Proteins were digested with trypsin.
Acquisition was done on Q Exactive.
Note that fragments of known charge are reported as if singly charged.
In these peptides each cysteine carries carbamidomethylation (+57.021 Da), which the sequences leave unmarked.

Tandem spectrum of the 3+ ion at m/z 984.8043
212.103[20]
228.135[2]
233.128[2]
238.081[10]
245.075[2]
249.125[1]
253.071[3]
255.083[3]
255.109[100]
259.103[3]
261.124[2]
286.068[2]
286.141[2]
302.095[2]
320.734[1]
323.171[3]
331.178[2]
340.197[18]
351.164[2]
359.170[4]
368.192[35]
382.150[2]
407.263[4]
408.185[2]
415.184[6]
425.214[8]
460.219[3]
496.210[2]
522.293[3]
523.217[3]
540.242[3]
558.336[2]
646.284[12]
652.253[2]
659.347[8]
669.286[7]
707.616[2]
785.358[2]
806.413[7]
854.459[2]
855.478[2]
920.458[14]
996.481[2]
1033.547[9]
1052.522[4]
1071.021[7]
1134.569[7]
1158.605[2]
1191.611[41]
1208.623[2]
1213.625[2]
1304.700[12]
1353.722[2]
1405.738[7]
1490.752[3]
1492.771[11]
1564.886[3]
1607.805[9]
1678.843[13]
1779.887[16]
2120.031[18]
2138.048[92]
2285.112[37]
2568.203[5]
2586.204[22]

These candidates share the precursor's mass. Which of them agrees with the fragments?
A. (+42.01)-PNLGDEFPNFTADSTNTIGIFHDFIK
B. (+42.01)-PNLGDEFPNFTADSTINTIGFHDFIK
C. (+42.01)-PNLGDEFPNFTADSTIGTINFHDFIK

Choice C ((+42.01)-PNLGDEFPNFTADSTIGTINFHDFIK).

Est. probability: 0.99
Annotated peaks: 212.103 (PN internal) | 228.135 (NL internal) | 245.075 (DE internal) | 286.141 (LGD internal) | 302.095 (GDE internal) | 359.170 (FPN internal) | 407.263 (y3) | 460.219 (PNFT internal) | 522.293 (y4) | 646.284 (PNFTAD internal) | 659.347 (y5) | 806.413 (y6) | 920.458 (y7) | 1033.547 (y8) | 1191.611 (y10) | 1304.700 (y11) | 1405.738 (y12) | 1492.771 (y13) | 1607.805 (y14) | 1678.843 (y15) | 1779.887 (y16) | 2120.031 (y19-H2O) | 2138.048 (y19) | 2285.112 (y20) | 2568.203 (y23-H2O) | 2586.204 (y23)